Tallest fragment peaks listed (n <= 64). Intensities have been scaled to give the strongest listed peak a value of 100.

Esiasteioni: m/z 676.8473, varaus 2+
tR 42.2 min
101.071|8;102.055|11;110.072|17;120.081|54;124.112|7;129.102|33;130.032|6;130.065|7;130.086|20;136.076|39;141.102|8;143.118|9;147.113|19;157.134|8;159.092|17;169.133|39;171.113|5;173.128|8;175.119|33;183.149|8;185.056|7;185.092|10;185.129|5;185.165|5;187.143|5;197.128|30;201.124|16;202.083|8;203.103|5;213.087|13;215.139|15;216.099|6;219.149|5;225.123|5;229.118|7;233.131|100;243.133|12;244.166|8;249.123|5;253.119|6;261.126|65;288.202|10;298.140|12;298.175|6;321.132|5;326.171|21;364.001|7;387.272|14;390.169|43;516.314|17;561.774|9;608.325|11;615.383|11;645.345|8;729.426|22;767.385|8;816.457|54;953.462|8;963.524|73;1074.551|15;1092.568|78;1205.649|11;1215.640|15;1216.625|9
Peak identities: y1 +R at 175.119, y2 +L at 288.202, y3 +V at 387.272, y4 +E at 516.314, y5 +V at 615.383, y6 +N at 729.426, y7 +S at 816.457, y8 +F at 963.524, y9 +E at 1092.568, y10 +L at 1205.649, b2 +M(+15.99)L at 261.126, b3 +E at 390.169, y9-H2O at 1074.551, b2-CH4SO at 197.128, b3-CH4SO at 326.171, a2 at 233.131, int. VE-CO at 201.124, int. SN at 202.083, int. LE-CO at 215.139, int. LE-H2O at 225.123, int. VE at 229.118, int. LE at 243.133, imm(E) at 102.055, imm(F) at 120.081
Proposed peptide: M(+15.99)LEFSNVEVLR
Posterior probability: 99%
Not ruled out: none in contention
Calculated mass: 1351.6806 Da
Precursor error: -0.4 ppm
Matched intensity: 62%
Bond coverage: 10 of 10
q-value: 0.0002
Observed mass: 1351.680 Da
Residues whose order the peaks leave open: none

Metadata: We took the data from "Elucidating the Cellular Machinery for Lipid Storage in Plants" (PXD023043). Organism(s): Nicotiana benthamiana. Sample details: material: leaf GFP affinity capture eluate; extract: GFP-Trap pull-down, in-gel trypsin digest. The sample was digested using trypsin. Instrument = Q Exactive.